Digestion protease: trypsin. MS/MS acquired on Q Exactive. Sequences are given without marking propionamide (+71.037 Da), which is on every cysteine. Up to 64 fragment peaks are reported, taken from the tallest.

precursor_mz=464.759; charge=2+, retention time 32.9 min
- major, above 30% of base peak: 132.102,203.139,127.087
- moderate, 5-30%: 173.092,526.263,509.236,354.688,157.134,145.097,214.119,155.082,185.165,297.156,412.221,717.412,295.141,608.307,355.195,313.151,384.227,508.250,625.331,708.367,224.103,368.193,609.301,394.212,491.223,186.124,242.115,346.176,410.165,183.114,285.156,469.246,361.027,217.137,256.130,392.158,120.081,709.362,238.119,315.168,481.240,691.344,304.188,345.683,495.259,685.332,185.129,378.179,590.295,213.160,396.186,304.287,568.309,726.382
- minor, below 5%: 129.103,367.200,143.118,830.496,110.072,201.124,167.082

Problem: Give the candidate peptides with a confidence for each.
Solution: GPSAVNVTAI 99%

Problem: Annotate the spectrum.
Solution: a(2) (127.09), y(1) (132.10), internal-TA-CO (145.10), b(2) (155.08), internal-TA (173.09), internal-VT-H2O (183.11), y(2)-H2O (185.13), internal-VT (201.12), y(2) (203.14), a(3) (214.12), b(3)-H2O (224.10), internal-PSA-H2O (238.12), b(3) (242.12), internal-PSA (256.13), a(4) (285.16), b(4)-H2O (295.14), internal-NVT-H2O (297.16), y(3) (304.19), b(4) (313.15), internal-NVT (315.17), a(5) (384.23), b(5)-H2O (394.21), b(5) (412.22), b(6)-H2O (508.25), b(6)-NH3 (509.24), b(6) (526.26), internal-PSAVNV (568.31), b(7)-NH3 (608.31), b(7) (625.33), b(8)-H2O (708.37), b(8) (726.38)

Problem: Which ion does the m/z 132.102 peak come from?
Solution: m/z 132.102 is identified as y(1), representing the last residue (I), charge 1+.

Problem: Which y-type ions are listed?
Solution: y1, y2 and y3.